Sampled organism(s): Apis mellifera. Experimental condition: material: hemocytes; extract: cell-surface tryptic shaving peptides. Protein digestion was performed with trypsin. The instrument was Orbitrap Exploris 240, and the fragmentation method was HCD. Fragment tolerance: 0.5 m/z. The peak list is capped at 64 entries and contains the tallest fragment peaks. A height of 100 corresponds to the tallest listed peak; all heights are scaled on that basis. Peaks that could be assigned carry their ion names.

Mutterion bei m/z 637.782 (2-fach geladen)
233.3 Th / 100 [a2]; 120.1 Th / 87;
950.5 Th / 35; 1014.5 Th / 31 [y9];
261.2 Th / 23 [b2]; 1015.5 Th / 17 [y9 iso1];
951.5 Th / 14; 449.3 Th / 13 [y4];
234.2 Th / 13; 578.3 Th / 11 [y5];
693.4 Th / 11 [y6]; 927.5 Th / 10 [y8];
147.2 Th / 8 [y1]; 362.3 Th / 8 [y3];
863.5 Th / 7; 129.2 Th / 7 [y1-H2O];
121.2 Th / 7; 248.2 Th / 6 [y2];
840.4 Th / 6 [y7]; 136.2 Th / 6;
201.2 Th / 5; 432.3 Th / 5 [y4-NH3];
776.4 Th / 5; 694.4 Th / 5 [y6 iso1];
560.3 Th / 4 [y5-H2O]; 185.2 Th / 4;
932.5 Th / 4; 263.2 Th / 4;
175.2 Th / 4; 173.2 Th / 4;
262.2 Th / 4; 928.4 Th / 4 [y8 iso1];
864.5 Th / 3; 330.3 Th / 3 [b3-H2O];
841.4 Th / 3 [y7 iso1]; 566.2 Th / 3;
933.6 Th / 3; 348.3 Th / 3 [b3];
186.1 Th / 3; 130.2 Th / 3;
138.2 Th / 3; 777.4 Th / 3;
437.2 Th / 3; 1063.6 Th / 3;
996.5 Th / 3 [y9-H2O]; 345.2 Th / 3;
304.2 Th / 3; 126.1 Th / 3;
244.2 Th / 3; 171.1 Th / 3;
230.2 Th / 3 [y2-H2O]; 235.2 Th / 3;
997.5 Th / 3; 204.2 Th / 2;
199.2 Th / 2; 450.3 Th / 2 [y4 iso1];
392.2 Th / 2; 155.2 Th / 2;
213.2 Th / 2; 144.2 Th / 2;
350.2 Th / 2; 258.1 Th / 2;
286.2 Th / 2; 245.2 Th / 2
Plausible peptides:
1. FLSSM[Oxidation]DESNTK (99%)
Modifications: oxidation on M5
Share of listed intensity explained: 51%
Backbone bonds with an ion: 9 of 10
Protein: Hexamerin 70c (Hex70c, A0A8U1C2Y4)
Position in protein: 623-633
Precursor neutral mass: 1273.549 Da
Peptide ends: one end was not made by the enzyme
Order not shown by the fragments: F1-L2